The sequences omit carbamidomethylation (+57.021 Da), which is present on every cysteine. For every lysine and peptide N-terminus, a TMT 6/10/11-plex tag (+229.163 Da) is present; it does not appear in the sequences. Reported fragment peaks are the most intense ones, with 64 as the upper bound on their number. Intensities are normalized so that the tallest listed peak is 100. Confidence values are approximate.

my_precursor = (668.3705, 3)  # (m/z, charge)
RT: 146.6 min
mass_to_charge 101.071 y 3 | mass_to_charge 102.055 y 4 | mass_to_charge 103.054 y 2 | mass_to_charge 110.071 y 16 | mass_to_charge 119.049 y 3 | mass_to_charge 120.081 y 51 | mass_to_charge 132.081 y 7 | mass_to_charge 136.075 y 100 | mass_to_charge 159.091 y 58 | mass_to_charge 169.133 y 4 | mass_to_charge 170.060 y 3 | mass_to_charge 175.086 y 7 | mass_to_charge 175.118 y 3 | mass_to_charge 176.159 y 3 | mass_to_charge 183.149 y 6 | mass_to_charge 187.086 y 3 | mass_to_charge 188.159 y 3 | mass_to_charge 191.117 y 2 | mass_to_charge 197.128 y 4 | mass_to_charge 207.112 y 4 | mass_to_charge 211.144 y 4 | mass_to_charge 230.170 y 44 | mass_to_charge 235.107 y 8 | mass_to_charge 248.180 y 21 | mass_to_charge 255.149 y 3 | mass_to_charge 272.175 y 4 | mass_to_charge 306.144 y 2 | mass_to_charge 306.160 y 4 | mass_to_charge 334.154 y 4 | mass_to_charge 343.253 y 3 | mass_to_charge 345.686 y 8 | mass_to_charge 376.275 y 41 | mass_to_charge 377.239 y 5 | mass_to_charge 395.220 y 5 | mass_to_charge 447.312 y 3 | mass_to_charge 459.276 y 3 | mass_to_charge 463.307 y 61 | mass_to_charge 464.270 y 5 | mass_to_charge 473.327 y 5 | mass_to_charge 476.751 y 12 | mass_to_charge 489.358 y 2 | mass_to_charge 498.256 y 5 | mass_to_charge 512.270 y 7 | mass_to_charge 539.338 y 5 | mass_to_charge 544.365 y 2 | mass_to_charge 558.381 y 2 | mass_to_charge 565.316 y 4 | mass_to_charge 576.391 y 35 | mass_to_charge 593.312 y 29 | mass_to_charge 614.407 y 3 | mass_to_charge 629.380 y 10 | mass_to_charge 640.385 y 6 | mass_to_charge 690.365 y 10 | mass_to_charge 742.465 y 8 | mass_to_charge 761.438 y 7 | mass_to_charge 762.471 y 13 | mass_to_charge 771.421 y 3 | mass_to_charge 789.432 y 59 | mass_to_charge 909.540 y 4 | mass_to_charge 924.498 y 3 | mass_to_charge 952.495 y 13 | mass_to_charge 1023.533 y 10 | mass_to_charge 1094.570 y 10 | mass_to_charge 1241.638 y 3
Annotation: 376.275 [y1], 463.307 [y2], 576.391 [y3], 762.471 [y4], 909.540 [y5], 377.239 [b1], 464.270 [b2], 593.312 [b3], 690.365 [b4], 789.432 [b5], 952.495 [b6], 1023.533 [b7], 1094.570 [b8], 1241.638 [b9], 558.381 [y3-H2O], 771.421 [b5-H2O], 565.316 [a3], 761.438 [a5], 924.498 [a6], 169.133 [int(PV-CO)], 197.128 [int(PV)], 207.112 [int(YA-CO)], 235.107 [int(YA)], 306.144 [int(YAA)], 306.160 [int(FW-CO)], 334.154 [int(FW)], 102.055 [immonium E], 120.081 [immonium F], 136.075 [immonium Y], 159.091 [immonium W], 230.170 [tag ion]
Proposed peptide: FSEPVYAAFWLSK
Reliability: 0.99
Close rivals: nothing close
Elemental formula: C93[13C]8H145N17[15N]2O23 | Calculated mass: 2002.0970 Da | Precursor error: -3.6 ppm | Explained intensity: 77% | Bonds covered: 12 of 12 | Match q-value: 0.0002 | Protein's organism: Mus musculus | Order not shown by the fragments: none

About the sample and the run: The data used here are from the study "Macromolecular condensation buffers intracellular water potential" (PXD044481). Organism of origin: Mus musculus. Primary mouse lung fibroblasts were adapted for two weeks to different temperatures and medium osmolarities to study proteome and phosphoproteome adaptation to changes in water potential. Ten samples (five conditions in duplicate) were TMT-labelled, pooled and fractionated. Recorded for this sample: material: primary lung fibroblasts; tmt channels: control, hypoosmotic, hyperosmotic, low temperature, high temperature (duplicates) mixed in one run. Digestion: trypsin. Instrument: Q Exactive; fragmentation: HCD.